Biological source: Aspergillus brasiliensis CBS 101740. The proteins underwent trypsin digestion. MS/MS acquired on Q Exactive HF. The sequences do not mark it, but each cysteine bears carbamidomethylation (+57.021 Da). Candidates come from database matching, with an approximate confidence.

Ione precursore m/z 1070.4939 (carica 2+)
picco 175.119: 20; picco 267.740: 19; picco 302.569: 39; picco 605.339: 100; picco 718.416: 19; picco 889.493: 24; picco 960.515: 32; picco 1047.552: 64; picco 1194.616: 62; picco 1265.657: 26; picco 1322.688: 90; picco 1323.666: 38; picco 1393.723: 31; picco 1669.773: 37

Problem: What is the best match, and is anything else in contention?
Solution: ADGVEDCAGAFSAGNIPSVFR [almost certain]

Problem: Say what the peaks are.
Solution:
y1	175.119
y5	605.339
y6	718.416
y8	889.493
y9	960.515
y10	1047.552
y11	1194.616
y12	1265.657
y13	1322.688
y14	1393.723